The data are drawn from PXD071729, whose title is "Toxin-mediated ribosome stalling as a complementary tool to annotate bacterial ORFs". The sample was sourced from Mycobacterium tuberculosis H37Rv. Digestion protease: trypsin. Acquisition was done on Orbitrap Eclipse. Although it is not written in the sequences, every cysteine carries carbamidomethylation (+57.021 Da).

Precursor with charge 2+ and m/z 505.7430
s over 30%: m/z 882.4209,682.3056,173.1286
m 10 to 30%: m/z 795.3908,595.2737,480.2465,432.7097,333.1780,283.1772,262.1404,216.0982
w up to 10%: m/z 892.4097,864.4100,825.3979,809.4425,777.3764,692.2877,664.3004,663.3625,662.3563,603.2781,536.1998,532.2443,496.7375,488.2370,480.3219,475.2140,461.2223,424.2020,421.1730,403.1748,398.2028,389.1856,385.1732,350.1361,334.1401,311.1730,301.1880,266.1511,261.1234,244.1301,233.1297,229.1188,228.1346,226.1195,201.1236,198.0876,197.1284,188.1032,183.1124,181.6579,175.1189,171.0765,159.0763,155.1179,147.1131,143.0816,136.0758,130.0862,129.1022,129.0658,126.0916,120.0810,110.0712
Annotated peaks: 147.1131: y1 +K, 262.1404: y2 +D, 333.1780: y3 +A, 480.2465: y4 +F, 595.2737: y5 +D, 682.3056: y6 +S, 795.3908: y7 +L, 398.2028: y7++, 882.4209: y8 +S, 129.0658: b2 +GA, 216.0982: b3 +S, 129.1022: y1-H2O, 130.0862: y1-NH3, 244.1301: y2-H2O, 664.3004: y6-H2O, 777.3764: y7-H2O, 864.4100: y8-H2O, 432.7097: y8-H2O++, 198.0876: b3-H2O, 311.1730: b4-H2O, 188.1032: a3, 496.7375: p-H2O++, 159.0763: internal-AS, 173.1286: internal-SL-CO, 183.1124: internal-SL-H2O, 201.1236: internal-SL, 334.1401: internal-DFA, 350.1361: internal-SDF, 421.1730: internal-SDFA, 120.0810: Imm-F
Possible peptides:
1. GASLSDFADK (99%)
Elemental formula: C43H67N11O17
Calculated mass: 1009.4716 Da
Precursor error: -0.2 ppm
Cleavages seen: 8 of 9
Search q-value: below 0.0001
Source protein: Translation initiation factor IF-2 (infB, P9WKK1)
Neutral mass: 1009.471 Da
Order not fixed by the main ion series: G1-A2